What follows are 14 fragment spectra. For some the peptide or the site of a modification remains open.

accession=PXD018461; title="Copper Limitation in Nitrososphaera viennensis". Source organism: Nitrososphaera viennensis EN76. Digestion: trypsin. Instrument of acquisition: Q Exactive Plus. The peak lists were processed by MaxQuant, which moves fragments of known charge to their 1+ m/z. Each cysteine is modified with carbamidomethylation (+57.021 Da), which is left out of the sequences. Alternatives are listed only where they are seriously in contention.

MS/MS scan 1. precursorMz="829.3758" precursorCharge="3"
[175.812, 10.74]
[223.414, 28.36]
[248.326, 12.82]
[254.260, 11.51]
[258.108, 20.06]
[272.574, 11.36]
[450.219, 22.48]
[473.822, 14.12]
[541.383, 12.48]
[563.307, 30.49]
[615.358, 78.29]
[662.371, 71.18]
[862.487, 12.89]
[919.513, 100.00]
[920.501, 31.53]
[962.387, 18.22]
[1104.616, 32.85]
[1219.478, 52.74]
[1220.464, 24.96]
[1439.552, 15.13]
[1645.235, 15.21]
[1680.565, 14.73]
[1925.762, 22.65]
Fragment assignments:
  450.219 y4
  563.307 y5 +L
  662.371 y6 +V
  862.487 y8 +SI
  919.513 y9 +G
  258.108 b3 +AGE
  1219.478 b11
  1439.552 b13 +YG
Possible sequences:
1. AGEYGMHETQDYGQGSIVLDTSK [good, 90%]

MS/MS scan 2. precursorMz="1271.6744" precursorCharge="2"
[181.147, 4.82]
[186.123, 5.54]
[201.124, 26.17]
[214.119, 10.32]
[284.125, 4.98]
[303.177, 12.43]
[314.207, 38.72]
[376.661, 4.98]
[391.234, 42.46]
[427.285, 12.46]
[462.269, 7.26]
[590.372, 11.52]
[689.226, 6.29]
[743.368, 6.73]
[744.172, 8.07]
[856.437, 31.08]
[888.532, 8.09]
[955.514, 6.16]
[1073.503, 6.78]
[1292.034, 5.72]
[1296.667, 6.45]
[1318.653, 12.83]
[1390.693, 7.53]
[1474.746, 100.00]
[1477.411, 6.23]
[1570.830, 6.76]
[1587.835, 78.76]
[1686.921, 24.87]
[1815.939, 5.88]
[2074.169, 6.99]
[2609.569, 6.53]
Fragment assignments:
  391.234 y3 +PFK
  462.269 y4 +A
  590.372 y5 +K
  888.532 y8 +LAN
  1318.653 y12
  1474.746 y14 +GV
  1587.835 y15 +I
  1686.921 y16 +V
  201.124 b2 +SL
  314.207 b3 +I
  427.285 b4 +I
  856.437 b8
  955.514 b9 +V
  1570.830 y15-NH3
Possible sequences:
1. SLIIEDNAVIGVEGEDLANKAPFK [good, 90%]

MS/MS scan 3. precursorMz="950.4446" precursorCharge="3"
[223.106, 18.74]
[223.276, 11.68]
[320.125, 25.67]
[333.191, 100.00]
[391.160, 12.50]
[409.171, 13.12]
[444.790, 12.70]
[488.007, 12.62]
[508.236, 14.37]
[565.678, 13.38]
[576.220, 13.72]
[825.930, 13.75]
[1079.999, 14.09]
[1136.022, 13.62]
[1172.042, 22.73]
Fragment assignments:
  333.191 y2 +WK
  1136.022 y21²⁺
  409.171 b4
  508.236 b5 +V
  320.125 b3-H2O
  391.160 b4-H2O
  223.106 a2
Possible sequences:
1. YSSAVAIATGHEGVDNKGDDEVSVDWK [tentative, 60%]

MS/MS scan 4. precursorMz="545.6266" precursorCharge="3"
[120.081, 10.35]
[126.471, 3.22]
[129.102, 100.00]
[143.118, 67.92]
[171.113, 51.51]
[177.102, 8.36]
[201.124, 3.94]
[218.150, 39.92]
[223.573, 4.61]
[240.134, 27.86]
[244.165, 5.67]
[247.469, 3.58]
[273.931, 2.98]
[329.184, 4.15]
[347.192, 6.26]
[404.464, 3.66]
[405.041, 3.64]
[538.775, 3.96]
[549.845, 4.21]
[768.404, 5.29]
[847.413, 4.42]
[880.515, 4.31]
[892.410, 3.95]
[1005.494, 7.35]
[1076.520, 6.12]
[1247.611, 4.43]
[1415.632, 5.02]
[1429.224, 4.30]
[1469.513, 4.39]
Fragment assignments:
  218.150 y2 +KA
  347.192 y3 +E
  880.515 y8
  768.404 y14²⁺
  171.113 b2 +VA
  892.410 b8
  201.124 y2-NH3
  329.184 y3-H2O
  143.118 a2
  120.081 imm. F
Possible sequences:
1. VAGFDQHHGLLLEKA [good, 90%]

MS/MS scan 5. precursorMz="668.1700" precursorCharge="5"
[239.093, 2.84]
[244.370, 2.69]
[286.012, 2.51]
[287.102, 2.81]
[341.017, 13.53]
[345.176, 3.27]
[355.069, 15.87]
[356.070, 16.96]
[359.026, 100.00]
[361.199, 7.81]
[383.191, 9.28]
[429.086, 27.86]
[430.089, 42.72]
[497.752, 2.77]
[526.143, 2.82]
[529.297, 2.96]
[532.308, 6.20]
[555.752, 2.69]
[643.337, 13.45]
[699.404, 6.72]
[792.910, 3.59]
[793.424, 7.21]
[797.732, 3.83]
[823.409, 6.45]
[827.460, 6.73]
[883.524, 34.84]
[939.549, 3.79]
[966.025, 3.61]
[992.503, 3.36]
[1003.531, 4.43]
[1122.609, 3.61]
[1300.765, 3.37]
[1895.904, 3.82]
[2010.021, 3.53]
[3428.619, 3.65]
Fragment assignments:
  883.524 y8
  529.297 b5
  699.404 b7 +LG
  827.460 b8 +Q
Possible sequences:
1. AISKELGQPGIDVVFEHIGKSTFPQEVGLLK [tentative, 60%]

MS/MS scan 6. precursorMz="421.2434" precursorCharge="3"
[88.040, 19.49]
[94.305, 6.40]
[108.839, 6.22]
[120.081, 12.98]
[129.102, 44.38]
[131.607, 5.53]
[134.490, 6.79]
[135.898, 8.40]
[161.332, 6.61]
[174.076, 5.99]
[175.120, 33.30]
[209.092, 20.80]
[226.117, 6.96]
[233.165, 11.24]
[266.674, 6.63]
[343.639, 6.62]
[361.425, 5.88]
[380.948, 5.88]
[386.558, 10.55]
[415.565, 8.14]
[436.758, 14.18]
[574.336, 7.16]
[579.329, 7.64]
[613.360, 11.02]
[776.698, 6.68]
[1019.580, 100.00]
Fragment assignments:
  175.120 y1 +R
  436.758 y6²⁺
  1019.580 y7 +F
  574.336 y8²⁺ +K
  613.360 y4-NH3
  226.117 b2-NH3
  415.565 precursor-NH3³⁺
  120.081 imm. F
Possible sequences:
1. NKFIELWRR [firm, 99%]

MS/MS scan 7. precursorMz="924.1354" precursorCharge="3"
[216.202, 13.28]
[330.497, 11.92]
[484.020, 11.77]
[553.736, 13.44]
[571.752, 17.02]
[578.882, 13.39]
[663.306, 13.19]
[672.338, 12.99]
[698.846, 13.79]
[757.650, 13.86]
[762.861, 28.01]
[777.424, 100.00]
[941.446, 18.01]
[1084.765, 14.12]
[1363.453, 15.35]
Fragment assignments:
  777.424 y7
  663.306 b11²⁺
  698.846 b12²⁺ +A
  762.861 b14²⁺ +AG
Possible sequences:
1. DFNENHRVELAAAGVQEIPFGSNKK [tentative, 60%]

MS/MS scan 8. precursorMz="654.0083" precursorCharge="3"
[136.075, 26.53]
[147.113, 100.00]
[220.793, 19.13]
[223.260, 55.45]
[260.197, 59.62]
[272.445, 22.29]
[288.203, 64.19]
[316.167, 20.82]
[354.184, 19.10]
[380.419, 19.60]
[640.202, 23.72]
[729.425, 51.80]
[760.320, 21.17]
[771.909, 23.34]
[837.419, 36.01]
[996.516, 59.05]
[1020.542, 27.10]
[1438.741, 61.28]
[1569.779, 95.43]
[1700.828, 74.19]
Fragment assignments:
  147.113 y1 +K
  260.197 y2 +L
  996.516 b8
  1438.741 b13
  1569.779 b14 +M
  1700.828 b15 +M
Possible sequences:
1. RQRLEPTDANLGSMMLK [good, 90%]

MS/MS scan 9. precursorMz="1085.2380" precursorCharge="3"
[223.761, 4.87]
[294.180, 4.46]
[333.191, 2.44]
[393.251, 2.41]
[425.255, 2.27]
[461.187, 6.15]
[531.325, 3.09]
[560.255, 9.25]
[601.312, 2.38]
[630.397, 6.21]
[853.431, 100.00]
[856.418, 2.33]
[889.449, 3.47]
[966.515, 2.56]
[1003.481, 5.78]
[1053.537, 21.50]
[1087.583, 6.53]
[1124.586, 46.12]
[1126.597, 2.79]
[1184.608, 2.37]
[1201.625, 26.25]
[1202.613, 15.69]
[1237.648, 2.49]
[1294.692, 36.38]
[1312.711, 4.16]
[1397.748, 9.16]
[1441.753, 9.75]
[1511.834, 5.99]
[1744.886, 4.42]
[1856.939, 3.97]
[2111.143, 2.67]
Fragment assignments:
  294.180 y2 +FK
  393.251 y3 +V
  853.431 y7
  966.515 y8 +I
  1053.537 y9 +S
  1124.586 y10 +A
  1237.648 y11 +I
  1294.692 y12 +G
  1441.753 y13 +F
  1856.939 y17
  531.325 b5
  630.397 b6 +V
  1087.583 b10
  1201.625 b11 +N
  601.312 b11²⁺
  1397.748 b13 +PV
  1184.608 b11-NH3
  333.191 internal-FGK
  461.187 internal-PTMM
  560.255 internal-PTMMV
Possible sequences:
1. VVFGKVNVDENPVISNTFGIASIPTMMVFK [good, 90%]

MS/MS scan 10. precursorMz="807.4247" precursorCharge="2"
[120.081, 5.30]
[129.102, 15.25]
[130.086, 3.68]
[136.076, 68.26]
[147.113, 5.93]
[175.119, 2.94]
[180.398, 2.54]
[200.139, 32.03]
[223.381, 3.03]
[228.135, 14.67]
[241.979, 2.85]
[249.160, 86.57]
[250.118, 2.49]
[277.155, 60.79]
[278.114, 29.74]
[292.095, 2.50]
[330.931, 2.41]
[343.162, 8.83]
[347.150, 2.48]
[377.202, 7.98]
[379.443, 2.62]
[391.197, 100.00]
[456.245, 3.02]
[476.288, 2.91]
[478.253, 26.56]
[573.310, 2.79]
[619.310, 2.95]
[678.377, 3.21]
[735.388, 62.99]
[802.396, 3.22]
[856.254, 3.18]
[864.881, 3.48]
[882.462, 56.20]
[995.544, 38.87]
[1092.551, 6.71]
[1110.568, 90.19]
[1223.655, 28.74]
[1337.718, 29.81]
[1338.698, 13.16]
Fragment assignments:
  147.113 y1 +K
  377.202 y3 +TE
  478.253 y4 +T
  678.377 y6 +SL
  735.388 y7 +G
  882.462 y8 +F
  995.544 y9 +L
  1110.568 y10 +D
  1223.655 y11 +I
  1337.718 y12 +N
  277.155 b2 +IY
  391.197 b3 +N
  619.310 b5 +ID
  1338.698 b12
  129.102 y1-H2O
  130.086 y1-NH3
  1092.551 y10-H2O
  249.160 a2
  200.139 internal-NI-CO
  228.135 internal-NI
  250.118 internal-YN-CO
  278.114 internal-YN
  343.162 internal-NID
  456.245 internal-NIDL
  120.081 imm. F
  136.076 imm. Y
Possible sequences:
1. IYNIDLFGSLTTEK [firm, 99%]

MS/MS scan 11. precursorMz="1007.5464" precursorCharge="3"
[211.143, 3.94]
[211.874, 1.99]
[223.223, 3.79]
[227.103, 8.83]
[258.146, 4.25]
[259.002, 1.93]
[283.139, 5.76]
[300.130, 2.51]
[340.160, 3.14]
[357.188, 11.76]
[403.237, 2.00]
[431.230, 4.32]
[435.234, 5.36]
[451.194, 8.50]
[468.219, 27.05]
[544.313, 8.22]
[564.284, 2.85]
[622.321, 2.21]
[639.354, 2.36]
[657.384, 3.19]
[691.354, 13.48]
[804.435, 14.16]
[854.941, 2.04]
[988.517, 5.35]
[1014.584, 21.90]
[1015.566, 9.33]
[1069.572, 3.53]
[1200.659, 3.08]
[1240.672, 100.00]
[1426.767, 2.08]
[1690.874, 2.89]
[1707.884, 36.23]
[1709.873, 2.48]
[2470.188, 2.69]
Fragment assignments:
  435.234 y3 +PYR
  691.354 y6 +GAQ
  804.435 y7 +I
  1014.584 y9 +PI
  1240.672 y11 +PE
  1707.884 y16
  258.146 b3 +TVG
  988.517 b10
  1200.659 b12 +VI
  1690.874 y16-NH3
  639.354 b7-H2O
  1069.572 b11-H2O
  211.143 internal-IP
  227.103 internal-PE
  283.139 internal-PAN
  300.130 internal-NGQ
  340.160 internal-PANG
  431.230 internal-PSFV
  468.219 internal-PANGQ
  544.313 internal-PSFVI
Possible sequences:
1. TVGLNATPSFVIIPANGQPEPIIGAQPYR [good, 90%]

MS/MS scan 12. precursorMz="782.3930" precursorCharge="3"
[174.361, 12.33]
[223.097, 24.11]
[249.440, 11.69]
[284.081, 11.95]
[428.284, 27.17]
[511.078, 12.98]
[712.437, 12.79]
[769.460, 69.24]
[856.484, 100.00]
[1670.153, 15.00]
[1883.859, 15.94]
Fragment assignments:
  428.284 y4
  712.437 y7 +GIN
  769.460 y8 +G
  856.484 y9 +S
Possible sequences:
1. NALECGWTMLEAISGGINPALK [tentative, 60%]

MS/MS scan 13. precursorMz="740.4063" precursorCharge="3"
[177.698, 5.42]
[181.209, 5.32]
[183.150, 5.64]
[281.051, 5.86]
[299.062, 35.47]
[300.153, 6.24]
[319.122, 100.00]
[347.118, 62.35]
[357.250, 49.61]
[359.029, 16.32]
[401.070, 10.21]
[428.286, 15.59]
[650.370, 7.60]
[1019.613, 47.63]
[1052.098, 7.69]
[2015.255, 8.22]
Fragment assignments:
  357.250 y3 +PLK
  428.286 y4 +A
  1019.613 y9
  347.118 b2 +CW
  319.122 a2
  300.153 internal-DIA
Possible sequences:
1. CWVDIADLVKPMHLIAPLK [tentative, 60%]

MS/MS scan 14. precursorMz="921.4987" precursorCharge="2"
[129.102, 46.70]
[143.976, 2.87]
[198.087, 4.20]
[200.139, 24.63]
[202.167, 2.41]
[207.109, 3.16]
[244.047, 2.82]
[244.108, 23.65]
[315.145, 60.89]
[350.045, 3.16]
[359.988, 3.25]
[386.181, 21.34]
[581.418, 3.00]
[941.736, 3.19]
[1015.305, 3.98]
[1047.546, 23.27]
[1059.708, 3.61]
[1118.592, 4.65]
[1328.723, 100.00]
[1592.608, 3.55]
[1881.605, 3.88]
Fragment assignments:
  1047.546 y10
  1118.592 y11 +A
  1328.723 y13 +PL
  244.108 b2 +GW
  315.145 b3 +A
  386.181 b4 +A
  129.102 y1-H2O
  200.139 internal-AK
Possible sequences:
1. GWAAKPLAPGDVAAFKDK [good, 90%]